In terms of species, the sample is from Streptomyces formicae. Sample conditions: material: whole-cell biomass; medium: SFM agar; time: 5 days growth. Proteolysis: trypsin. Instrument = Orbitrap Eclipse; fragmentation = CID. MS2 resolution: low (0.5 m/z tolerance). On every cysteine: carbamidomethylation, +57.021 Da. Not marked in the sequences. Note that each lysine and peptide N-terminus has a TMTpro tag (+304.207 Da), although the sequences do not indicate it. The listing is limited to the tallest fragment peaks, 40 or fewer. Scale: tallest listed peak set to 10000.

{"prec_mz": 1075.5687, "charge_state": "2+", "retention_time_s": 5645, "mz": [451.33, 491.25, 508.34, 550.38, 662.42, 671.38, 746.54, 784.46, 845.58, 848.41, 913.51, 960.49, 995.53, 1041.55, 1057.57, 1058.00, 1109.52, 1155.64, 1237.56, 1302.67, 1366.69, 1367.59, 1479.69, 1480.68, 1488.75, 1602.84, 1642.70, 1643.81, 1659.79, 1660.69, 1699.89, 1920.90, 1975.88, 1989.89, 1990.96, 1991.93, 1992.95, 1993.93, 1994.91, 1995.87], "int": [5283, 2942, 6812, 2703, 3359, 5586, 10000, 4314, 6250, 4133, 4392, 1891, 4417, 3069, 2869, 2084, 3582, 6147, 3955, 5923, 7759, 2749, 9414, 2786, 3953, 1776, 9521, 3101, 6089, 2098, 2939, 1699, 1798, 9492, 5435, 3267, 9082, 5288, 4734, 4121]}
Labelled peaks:
mz,ion
451.33,y1
491.25,b1
508.34,y2
662.42,b3
671.38,y3
784.46,y4
848.41,b4
913.51,y5
995.53,b5
1041.55,y6
1109.52,b6
1155.64,y7
1237.56,b7
1302.67,y8
1366.69,b8
1367.59,b8 iso1
1479.69,b9
1480.68,b9 iso1
1488.75,y9
1602.84,y10
1642.70,b10
1643.81,b10 iso1
1659.79,y11
1660.69,y11 iso1
1699.89,b11
Shortlist:
  WGNWFNQELYGK | firm, 99%
Chemical formula: C90[13C]14H146N20[15N]4O25; Monoisotopic mass: 2149.1242 Da; Matched intensity: 62%; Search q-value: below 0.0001; Protein: Phosphatidylglycerol--prolipoprotein diacylglyceryl transferase (lgt, A0A291Q656); Position in protein: 142-153; Organism: Streptomyces formicae; Neutral mass: 2149.123 Da